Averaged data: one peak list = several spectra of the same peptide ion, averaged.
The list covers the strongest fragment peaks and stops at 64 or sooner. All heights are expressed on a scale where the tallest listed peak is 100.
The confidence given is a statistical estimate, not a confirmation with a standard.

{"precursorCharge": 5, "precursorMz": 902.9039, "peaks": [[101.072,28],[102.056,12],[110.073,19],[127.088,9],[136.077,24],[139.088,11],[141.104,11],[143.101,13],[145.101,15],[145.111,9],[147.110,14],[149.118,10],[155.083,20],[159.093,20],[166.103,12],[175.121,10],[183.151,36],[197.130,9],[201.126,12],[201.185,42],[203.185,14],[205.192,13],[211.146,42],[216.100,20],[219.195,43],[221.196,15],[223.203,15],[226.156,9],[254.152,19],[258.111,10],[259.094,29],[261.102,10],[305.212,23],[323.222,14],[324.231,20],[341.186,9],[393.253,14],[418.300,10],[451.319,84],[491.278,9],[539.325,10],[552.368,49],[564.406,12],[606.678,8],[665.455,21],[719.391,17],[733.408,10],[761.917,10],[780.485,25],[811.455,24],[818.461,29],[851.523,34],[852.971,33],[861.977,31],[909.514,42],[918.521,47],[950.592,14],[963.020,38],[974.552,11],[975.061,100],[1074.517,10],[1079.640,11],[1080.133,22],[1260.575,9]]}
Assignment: [iTRAQ8plex]-GEVEVPVIGGHSGVTILPLLSQVPGVSFTEQEVADLTK[iTRAQ8plex]
Assignment confidence: very likely, 90%
Competing matches: none close
Molecular formula: C189[13C]14H333N49[15N]2O63 | Matched intensity: 69% | Bonds covered: 18 of 37 | Protein's organism: Escherichia coli | Residues whose order the peaks leave open: G1-E2, V3-E4, P6-S12, P18-L19, L20-V23, P24-Q31
Interpreted peaks:
975.061: b17++
451.319: y1+
552.368: y2+
918.521: b16++
211.146: LP internal
909.514: b16-H2O++
963.020: y15++
183.151: LP-CO internal
851.523: y5+
852.971: b15-H2O++
861.977: b15++
818.461: b5+
101.072: Imm-Q
780.485: y4+
811.455: b14++
305.212: tag ion
1080.133: b19++
665.455: y3+
155.083: PG internal
216.100: SQ internal
324.231: y3-H2O++
110.073: Imm-H
254.152: VPG internal
719.391: b4+
950.592: y6+
201.126: VT internal
102.056: Imm-E
1079.640: y7+
258.111: EQ internal
539.325: PLLSQ internal
761.917: b13++
733.408: b12++
127.088: PG-CO internal
341.186: PGVS internal
491.278: b2+
197.130: VP internal

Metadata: This sample is of Escherichia coli origin. Fragmentation was carried out by HCD.